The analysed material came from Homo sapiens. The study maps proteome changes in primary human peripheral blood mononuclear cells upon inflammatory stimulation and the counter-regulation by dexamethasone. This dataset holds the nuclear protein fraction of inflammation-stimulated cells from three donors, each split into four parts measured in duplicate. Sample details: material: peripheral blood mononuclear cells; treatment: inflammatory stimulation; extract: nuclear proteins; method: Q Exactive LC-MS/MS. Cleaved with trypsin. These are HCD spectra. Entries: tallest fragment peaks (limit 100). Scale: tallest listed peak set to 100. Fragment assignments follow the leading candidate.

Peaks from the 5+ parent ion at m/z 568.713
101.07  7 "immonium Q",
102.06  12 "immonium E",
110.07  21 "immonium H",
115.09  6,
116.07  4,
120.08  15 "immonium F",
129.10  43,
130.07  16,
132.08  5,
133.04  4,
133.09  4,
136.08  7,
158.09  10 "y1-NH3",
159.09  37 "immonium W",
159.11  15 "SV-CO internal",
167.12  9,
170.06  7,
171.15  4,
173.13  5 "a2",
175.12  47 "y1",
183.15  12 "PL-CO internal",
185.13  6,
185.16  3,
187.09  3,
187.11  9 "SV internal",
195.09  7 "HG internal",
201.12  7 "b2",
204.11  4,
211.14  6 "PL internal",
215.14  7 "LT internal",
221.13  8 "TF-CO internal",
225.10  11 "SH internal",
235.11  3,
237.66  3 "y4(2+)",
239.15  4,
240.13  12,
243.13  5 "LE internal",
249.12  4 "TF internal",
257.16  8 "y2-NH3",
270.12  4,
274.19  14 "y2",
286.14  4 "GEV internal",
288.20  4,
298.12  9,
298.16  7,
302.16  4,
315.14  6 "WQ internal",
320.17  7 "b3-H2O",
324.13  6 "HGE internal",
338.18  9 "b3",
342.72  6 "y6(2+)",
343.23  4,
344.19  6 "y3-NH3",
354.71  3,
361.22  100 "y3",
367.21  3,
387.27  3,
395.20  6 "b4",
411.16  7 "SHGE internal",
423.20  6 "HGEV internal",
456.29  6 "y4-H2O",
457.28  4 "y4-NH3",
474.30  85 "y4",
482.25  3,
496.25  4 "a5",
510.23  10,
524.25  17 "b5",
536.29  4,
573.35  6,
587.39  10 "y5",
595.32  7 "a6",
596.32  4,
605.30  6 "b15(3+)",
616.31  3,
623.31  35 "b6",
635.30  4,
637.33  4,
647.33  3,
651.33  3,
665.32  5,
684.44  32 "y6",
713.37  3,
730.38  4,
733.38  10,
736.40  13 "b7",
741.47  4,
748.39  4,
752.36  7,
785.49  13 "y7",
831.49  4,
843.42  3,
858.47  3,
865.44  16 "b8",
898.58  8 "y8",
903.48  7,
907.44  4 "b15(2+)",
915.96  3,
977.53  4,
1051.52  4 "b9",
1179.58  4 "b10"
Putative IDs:
- ISHGEVLEWQKTFEEKLTPLLSVR | 99%
Chemical formula: C130H207N33O38 | Calculated monoisotopic mass: 2838.5280 Da | Explained intensity: 70% | Protein's organism: Homo sapiens | Measured neutral mass: 2838.529 Da | Order not fixed by the main ion series: I1-S2, K11-E15